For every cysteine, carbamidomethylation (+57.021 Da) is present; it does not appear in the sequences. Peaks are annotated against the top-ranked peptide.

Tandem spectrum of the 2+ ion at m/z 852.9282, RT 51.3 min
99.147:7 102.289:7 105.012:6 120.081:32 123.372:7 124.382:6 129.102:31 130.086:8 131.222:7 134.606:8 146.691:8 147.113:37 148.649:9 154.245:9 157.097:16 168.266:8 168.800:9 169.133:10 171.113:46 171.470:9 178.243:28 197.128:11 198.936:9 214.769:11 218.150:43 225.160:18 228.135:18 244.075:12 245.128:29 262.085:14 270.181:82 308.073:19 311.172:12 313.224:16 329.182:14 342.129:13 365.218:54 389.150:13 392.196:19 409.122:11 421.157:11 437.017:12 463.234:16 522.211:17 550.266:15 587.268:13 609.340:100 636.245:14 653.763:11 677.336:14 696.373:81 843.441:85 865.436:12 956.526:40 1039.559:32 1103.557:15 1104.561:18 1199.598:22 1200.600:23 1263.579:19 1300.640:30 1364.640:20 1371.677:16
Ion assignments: y1 +K = 147.11, y2 +A = 218.15, y3 +F = 365.22, y5 +PF = 609.34, y6 +S = 696.37, y7 +F = 843.44, y8 +I = 956.53, y9 +M(ox) = 1103.56, y10 +C = 1263.58, y11 +T = 1364.64, b2 +LG = 171.11, b3 +V = 270.18, y1-H2O = 129.10, y1-NH3 = 130.09, y9-CH4SO = 1039.56, y10-CH4SO = 1199.60, y11-CH4SO = 1300.64, y12-CH4SO = 1371.68, int(GV) = 157.10, int(GVA) = 228.14, int(TC-H2O) = 244.08, int(PF) = 245.13, int(TC) = 262.09, int(CM(ox)) = 308.07, int(GVAT) = 329.18, int(PFF) = 392.20, int(TCM(ox)) = 409.12, int(CM(ox)I) = 421.16, int(PFFA) = 463.23, F immonium = 120.08, y9 iso1 = 1104.56, y10-CH4SO iso1 = 1200.60
Possible identities: {"LGVATCM(ox)IFSPFFAK": "near certain, 99%"}
PTMs: oxidation on M7; Molecular formula: C80H121N17O20S2; Precursor error: +0.2 ppm; Backbone bonds with an ion: 12 of 14; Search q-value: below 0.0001; Residues the ladder does not order: L1-G2, P11-F12

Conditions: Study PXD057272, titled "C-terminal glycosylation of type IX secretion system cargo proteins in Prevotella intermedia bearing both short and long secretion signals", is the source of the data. In terms of species, the sample is from Prevotella intermedia ATCC 25611 = DSM 20706. Sample conditions: strain: ATCC 25611; medium: brain-heart infusion and tryptic soy broth with hemin, vitamin K and cysteine; time: 24 h growth. Digestion protease: trypsin. Spectra were acquired on Orbitrap Fusion Lumos.